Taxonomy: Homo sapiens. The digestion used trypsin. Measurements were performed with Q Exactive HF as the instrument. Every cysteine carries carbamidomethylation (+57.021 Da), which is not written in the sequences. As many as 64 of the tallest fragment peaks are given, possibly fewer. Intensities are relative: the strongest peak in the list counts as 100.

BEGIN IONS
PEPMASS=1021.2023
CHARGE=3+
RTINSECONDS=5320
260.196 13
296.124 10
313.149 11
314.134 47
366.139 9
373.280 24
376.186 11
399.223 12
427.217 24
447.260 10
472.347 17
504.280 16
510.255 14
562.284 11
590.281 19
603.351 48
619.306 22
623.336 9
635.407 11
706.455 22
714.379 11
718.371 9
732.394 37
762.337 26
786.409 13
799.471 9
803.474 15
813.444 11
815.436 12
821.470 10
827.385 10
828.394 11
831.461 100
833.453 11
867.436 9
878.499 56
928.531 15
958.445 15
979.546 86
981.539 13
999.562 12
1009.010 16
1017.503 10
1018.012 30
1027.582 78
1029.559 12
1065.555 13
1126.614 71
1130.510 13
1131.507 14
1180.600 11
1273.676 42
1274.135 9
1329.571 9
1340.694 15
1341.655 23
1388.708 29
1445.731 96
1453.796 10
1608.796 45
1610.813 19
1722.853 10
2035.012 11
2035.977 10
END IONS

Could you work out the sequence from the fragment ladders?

Precursor m/z 1021.2023, charge 3+, neutral mass 3060.585 Da.

The y ions, taken from the C-terminus, build up from water plus a proton (19.018):
y2 260.196: +241.178 = a gap consistent with K + L/I
y3 373.280: +113.084 = L/I
y4 472.347: +99.067 = V
y5 635.407: +163.060 = Y
y6 706.455: +71.048 = A
y7 821.470: +115.015 = D
y8 878.499: +57.029 = G
y9 979.546: +101.047 = T
y10 1126.614: +147.068 = F
y11 1273.676: +147.062 = F
y12 1388.708: +115.032 = D
y13 1445.731: +57.023 = G
y14 1608.796: +163.065 = Y
y 2035.012: +426.216 = a gap, not read here
From the final y ion to the whole peptide (MH+): 1026.58 = a gap, not read here

b series | from N-terminus | start H+ (1.007):
b 504.280: +503.273 = a gap, not read here
b 619.306: +115.026 = D
b 732.394: +113.088 = L/I
b 831.461: +99.067 = V
b 928.531: +97.070 = P
b 1027.582: +99.051 = V
b 1340.694: +313.112 = a gap, not read here
b 1453.796: +113.102 = L/I

The steps fix {503.273}DLVPV{313.112}LYGDFFTGDAYVL{241.178}, where a mass stands for residues that they leave open. Any L could be I.

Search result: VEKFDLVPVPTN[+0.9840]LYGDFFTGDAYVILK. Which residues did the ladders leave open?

Gap 503.273 -> VEKF (503.274)
Gap 313.112 -> PTN[+0.9840] (313.127)
Gap 241.178 -> LK (241.179)
Peptide mass: 3060.574 Da (calculated).

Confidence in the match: 0.95
Fragment assignments:
y2	260.20
internal PTN[+0.9840]-H2O	296.12
internal PTN[+0.9840]	314.13
y3	373.28
internal FDL	376.19
internal PTN[+0.9840]L	427.22
internal AYVI	447.26
y4	472.35
b4	504.28
internal PVPTN[+0.9840]	510.26
internal PTN[+0.9840]LY	590.28
b5	619.31
internal PVPTN[+0.9840]L	623.34
y5	635.41
y6	706.46
b6-H2O	714.38
b6	732.39
y7-H2O	803.47
b7-H2O	813.44
y7	821.47
b7	831.46
y8	878.50
b8	928.53
y9	979.55
y18-H2O(2+)	1009.01
y18(2+)	1018.01
b9	1027.58
y10	1126.61
y11	1273.68
b12	1340.69
y12	1388.71
y13	1445.73
b13	1453.80
y14	1608.80
y18	2035.01